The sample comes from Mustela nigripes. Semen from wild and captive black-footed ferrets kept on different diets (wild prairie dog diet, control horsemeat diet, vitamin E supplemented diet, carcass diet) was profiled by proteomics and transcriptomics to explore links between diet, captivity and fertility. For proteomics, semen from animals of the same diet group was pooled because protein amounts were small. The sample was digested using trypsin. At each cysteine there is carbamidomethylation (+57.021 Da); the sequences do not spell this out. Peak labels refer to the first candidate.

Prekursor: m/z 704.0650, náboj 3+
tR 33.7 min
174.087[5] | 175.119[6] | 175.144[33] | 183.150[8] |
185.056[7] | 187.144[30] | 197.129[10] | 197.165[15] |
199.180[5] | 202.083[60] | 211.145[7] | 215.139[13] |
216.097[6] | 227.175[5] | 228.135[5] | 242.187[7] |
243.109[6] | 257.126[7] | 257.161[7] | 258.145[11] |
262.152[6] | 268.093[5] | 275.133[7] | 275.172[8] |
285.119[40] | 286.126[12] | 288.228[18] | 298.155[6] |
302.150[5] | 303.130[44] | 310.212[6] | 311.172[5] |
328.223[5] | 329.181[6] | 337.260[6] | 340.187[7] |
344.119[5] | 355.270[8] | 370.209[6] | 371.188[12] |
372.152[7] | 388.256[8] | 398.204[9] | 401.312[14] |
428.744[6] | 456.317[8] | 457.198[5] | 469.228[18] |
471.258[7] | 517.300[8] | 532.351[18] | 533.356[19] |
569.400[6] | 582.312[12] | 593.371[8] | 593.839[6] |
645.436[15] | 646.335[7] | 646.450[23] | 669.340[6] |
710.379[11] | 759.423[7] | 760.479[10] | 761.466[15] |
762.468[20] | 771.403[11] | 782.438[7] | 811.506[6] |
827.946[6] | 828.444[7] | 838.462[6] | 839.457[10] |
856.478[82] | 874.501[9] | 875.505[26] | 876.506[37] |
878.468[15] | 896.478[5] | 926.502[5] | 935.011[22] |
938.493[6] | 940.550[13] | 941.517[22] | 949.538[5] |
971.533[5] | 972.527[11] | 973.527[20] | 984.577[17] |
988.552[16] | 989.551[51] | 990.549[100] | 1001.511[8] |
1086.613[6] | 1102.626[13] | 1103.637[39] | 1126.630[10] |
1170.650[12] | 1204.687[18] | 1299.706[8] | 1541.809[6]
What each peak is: y2 +QK = 275.17 | y3 +L = 388.26 | y4 +E = 517.30 | y5 +E = 646.34 | y6 +I = 759.42 | y7 +P = 856.48 | y7++ = 428.74 | y8 +K = 984.58 | y9 +W = 1170.65 | y10 +E = 1299.71 | y12 +NQ = 1541.81 | y12++ = 771.40 | y13++ +I = 827.95 | y14++ +T = 878.47 | y15++ +L = 935.01 | b2 +KL = 242.19 | b3 +L = 355.27 | b4 +T = 456.32 | b5 +I = 569.40 | b7 +NQ = 811.51 | b8 +E = 940.55 | b9 +W = 1126.63 | y2-H2O = 257.16 | y2-NH3 = 258.15 | y7-H2O = 838.46 | y7-NH3 = 839.46 | y15-NH3++ = 926.50 | b3-H2O = 337.26 | LLT-H2O internal = 310.21 | TIN-H2O internal = 311.17 | LLT internal = 328.22 | TIN internal = 329.18 | PIE internal = 340.19 | NQE internal = 372.15 | PIEE internal = 469.23 | PIEEL internal = 582.31 | y13++ 13C = 828.44
Best candidate: KLLTINQEWKPIEELQK (secure)
Modifications: none
Precursor mass error: -4.8 ppm
Share of listed intensity explained: 29%
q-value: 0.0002
Residues the ladder does not order: K1-L2, N6-Q7, Q16-K17